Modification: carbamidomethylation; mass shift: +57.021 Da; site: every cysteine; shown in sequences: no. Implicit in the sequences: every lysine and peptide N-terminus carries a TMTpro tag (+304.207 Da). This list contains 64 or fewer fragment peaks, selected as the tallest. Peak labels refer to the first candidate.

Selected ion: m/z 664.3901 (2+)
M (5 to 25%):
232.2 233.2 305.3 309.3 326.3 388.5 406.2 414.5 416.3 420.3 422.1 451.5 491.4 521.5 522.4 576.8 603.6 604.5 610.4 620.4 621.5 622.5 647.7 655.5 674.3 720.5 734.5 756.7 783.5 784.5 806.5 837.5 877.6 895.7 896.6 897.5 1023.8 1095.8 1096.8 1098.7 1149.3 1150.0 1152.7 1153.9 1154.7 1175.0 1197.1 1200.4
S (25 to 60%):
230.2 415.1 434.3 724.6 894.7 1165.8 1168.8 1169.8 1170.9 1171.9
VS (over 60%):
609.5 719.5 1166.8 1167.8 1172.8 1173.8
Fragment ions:
406.2: a1
434.3: b1
451.5: y1
491.4: b2
522.4: y2
604.5: b3
609.5: y3
610.4: y3 iso1
655.5: p-H2O++
719.5: b4
720.5: b4 iso1
724.6: y4
806.5: b5
837.5: y5
877.6: b6 or y6-NH3
894.7: y6
895.7: y6 iso1
ID: EGLDSAK
Confidence in the match: 99%
Modifications: only the fixed ones | Molecular formula: C45[13C]14H100N10[15N]4O19 | Calculated monoisotopic mass: 1326.7640 Da | Bond coverage: 6 of 6 | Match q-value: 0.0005 | Species: Homo sapiens

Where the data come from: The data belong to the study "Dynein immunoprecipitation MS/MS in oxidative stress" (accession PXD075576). Taxon: Homo sapiens. Digestion of the proteins employed trypsin. MS instrument: Orbitrap Eclipse | fragmentation: HCD. The fragment scans are low resolution (about ±0.5 m/z).